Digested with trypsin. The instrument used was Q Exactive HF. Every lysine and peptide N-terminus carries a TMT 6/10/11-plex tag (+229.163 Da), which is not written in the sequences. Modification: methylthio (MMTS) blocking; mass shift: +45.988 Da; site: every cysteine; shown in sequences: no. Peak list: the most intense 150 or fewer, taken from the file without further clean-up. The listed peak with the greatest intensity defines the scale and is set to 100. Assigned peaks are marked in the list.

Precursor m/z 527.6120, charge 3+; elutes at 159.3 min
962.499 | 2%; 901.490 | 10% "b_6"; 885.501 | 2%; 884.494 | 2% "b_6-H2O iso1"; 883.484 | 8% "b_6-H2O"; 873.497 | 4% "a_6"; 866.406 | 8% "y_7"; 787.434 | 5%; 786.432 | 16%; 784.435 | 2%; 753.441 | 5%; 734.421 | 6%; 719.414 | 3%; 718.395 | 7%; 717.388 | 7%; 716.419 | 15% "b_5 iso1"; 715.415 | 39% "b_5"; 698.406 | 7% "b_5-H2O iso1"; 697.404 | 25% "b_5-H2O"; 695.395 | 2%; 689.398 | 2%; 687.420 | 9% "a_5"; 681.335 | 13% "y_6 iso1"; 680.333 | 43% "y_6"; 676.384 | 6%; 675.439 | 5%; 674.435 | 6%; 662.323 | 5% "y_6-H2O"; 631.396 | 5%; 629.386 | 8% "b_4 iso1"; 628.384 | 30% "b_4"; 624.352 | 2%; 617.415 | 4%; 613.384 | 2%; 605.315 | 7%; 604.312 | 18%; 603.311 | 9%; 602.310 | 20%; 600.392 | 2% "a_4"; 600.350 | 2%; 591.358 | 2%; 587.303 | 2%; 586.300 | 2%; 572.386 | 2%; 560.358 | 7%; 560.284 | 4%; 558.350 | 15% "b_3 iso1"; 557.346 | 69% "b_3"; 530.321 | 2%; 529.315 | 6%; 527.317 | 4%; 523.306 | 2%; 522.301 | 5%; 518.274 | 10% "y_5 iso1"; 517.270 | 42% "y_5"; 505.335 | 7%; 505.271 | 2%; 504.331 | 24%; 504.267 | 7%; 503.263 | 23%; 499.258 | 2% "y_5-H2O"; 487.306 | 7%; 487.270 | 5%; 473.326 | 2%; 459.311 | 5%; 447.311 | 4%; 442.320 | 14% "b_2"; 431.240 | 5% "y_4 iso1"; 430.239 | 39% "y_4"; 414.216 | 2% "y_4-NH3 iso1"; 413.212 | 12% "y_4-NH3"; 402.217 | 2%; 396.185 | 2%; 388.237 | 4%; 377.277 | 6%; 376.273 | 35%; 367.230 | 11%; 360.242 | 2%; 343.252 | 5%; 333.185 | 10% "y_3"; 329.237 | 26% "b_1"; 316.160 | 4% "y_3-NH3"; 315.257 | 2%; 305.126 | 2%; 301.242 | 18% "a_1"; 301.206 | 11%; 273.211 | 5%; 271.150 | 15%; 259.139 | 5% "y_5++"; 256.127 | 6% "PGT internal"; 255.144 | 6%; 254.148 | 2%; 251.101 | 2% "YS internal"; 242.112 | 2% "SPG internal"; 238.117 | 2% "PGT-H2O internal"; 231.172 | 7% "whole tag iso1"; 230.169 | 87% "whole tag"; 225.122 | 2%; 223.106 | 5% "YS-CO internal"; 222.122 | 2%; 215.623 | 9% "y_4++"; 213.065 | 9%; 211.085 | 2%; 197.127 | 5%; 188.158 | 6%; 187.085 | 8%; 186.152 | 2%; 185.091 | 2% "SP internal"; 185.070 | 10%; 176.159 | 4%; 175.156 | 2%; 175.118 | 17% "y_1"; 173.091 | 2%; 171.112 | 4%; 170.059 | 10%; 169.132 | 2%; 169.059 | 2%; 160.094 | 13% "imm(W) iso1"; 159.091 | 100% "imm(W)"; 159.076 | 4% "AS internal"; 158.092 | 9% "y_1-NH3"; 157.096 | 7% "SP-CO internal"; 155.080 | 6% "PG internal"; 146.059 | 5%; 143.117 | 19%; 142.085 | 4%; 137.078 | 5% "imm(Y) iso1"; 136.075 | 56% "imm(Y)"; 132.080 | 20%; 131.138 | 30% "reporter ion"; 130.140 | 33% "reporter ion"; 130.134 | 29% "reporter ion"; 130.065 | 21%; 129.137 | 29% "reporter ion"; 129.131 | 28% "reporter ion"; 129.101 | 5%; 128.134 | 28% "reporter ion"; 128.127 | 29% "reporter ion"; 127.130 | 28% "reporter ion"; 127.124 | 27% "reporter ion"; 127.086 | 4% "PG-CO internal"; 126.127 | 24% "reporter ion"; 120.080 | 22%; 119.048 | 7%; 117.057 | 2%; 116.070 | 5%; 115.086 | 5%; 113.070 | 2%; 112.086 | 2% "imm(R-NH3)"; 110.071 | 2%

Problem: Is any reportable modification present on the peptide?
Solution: No modification to report.

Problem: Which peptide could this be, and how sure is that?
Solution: VLDASWYSPGTR (secure)